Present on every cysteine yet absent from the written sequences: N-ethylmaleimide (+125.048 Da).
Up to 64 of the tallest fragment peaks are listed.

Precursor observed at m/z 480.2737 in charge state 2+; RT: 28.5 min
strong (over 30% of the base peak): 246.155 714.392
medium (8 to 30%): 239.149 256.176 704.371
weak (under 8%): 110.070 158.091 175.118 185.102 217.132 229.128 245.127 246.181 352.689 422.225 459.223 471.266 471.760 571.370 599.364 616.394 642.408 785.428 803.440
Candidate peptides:
1. VRPFVDAR	98%
Theoretical neutral mass: 958.5348 Da
Cleavages seen: 4 of 7
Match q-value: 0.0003
Peak assignments:
  158.09 y1-NH3
  175.12 y1
  217.13 PF-CO internal
  229.13 y2-NH3
  239.15 b2-NH3
  245.13 PF internal
  246.16 y2
  256.18 b2
  352.69 y6++
  422.23 y7-NH3++
  459.22 PFVD internal
  471.27 parent-H2O++
  471.76 parent-NH3++
  571.37 a5
  599.36 b5
  704.37 y6
  714.39 b6
  785.43 b7

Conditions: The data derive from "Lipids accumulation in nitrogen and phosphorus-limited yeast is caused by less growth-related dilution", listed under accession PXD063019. The study's record names Yarrowia lipolytica and Rhodotorula toruloides. The sample: strain: IFO0880; material: cells; method: label-free data-dependent acquisition, Orbitrap Fusion Lumos. The proteins had been digested by trypsin. MS/MS fragmentation: HCD.